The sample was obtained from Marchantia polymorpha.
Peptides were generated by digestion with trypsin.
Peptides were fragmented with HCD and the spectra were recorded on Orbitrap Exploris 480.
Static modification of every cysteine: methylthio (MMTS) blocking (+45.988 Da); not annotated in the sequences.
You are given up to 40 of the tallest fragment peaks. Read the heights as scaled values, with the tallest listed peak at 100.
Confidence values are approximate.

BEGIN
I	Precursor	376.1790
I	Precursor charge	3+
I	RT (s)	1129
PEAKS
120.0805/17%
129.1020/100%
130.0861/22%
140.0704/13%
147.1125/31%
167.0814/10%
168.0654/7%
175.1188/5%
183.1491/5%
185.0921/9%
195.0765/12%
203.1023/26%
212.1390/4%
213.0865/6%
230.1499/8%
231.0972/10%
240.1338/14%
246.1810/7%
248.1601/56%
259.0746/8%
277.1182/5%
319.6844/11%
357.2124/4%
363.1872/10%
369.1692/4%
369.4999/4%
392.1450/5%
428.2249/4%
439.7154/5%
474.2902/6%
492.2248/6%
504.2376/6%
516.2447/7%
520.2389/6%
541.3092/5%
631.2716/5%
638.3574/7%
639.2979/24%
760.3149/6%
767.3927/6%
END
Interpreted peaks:
147.1125	y(1) +K
248.1601	y(2) +T
363.1872	y(3) +D
492.2248	y(4) +E
639.2979	y(5) +F
767.3927	y(6) +K
231.0972	b(2) +TE
129.1020	y(1)-18
130.0861	y(1)-17
230.1499	y(2)-18
439.7154	y(7)-18^2+
504.2376	y(8)-18^2+
213.0865	b(2)-18
203.1023	a(2)
277.1182	int. FE
392.1450	int. FED
520.2389	int. KFED
120.0805	imm. F
Candidate peptides:
1. TEEKFEDTK - 99%
Formula: C48H75N11O20 | Precursor error: -3.4 ppm | Share of listed intensity explained: 69% | Bonds covered: 7 of 8 | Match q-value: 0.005 | Protein: Uncharacterized protein (AXG93_3751s1060, A0A176W0X1) | Taxon: Marchantia polymorpha | Measured neutral mass: 1125.515 Da